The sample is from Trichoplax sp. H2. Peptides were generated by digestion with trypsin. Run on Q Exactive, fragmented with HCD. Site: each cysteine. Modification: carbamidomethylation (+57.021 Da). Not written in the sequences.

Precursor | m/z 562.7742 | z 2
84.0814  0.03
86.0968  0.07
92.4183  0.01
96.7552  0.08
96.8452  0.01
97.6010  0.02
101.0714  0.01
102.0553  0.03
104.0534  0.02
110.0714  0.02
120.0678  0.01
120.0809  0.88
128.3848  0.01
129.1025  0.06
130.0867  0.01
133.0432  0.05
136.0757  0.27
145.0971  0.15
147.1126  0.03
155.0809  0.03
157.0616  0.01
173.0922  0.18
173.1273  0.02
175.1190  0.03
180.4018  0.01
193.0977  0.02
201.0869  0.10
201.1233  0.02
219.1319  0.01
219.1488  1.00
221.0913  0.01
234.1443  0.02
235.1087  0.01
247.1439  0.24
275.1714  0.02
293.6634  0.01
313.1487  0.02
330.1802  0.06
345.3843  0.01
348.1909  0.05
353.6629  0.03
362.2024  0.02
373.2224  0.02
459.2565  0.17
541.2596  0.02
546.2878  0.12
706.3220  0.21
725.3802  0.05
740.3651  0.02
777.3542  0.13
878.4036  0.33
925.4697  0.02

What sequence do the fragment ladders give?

The precursor, m/z 562.7742 with charge state 2+, has neutral mass 1123.534 Da.

y ladder as read from the C-terminus, with water plus a proton (19.018) as the base:
y1 147.1126: +128.0948 = K
y? 275.1714: +128.0588 = tentatively Q, or A + G, order unknown
y? 362.2024: +87.0310 = S
y? 459.2565: +97.0541 = P
y? 546.2878: +87.0313 = S
y? 706.3220: +160.0342 = C(+57.02)
y? 777.3542: +71.0322 = A
y? 878.4036: +101.0494 = T
Spacing between the final y ion and MH+: 246.14 = tentatively F + V, order unknown

We read the b series from the N-terminus, starting from a proton (1.007):
b2 247.1439: +246.1366 = tentatively F + V, order unknown
b3 348.1909: +101.0470 = T

Combined: <246.1366>TACSPS<128.0588>K. These steps give only the mass of each gap.

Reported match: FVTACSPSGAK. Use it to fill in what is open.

- FV: calculated 246.137, observed 246.1366
- GA: calculated 128.059, observed 128.0588
Calculated mass 1123.533 Da; observed 1123.534 Da.

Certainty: very high, 99%
Annotated peaks:
a_2	219.1488
F immonium	120.0809
y_9	878.4036
b_2	247.1439
y_7	706.3220
internal TA	173.0922
y_5	459.2565
internal TA-CO	145.0971
y_8	777.3542
y_6	546.2878
b_3-H2O	330.1802
y_1-H2O	129.1025
C(cam) immonium	133.0432
b_3	348.1909
y_1	147.1126
y_7²⁺	353.6629
internal TA-H2O	155.0809
K-NH3 immonium	84.0814
y_4	362.2024
y_2-NH3	201.1233
y_3	275.1714
internal PSGA	313.1487
y_1-NH3	130.0867